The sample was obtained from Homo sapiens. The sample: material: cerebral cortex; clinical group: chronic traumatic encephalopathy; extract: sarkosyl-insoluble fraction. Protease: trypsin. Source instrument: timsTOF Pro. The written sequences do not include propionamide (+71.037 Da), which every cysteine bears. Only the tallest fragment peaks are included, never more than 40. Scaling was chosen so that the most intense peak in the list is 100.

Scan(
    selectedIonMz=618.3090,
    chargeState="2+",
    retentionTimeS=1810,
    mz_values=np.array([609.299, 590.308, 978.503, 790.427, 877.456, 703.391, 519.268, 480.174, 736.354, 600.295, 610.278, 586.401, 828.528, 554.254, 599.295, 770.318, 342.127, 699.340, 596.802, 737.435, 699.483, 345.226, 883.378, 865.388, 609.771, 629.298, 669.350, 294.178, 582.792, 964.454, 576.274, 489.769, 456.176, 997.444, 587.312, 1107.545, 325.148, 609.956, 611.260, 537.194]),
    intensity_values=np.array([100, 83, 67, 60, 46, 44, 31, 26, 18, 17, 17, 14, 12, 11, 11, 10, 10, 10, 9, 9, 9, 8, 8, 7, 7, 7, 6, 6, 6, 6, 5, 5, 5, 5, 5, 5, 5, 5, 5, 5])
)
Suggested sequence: QETSSLACGLR [0.99]
Modifications: only the fixed ones
Elemental formula: C49H86N16O19S
Monoisotopic mass: 1234.5976 Da
Bond coverage: 8 of 10
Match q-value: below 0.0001
Source protein: Brefeldin A-inhibited guanine nucleotide-exchange protein 1 (ARFGEF1, Q9Y6D6)
Location: 1722-1732
Precursor neutral mass: 1234.603 Da
Marked peaks: 342.13 [b3-17], 345.23 [y3], 519.27 [y4], 590.31 [y5], 609.30 [precursor-18(2+)], 703.39 [y6], 790.43 [y7], 877.46 [y8], 978.50 [y9], 1107.55 [y10]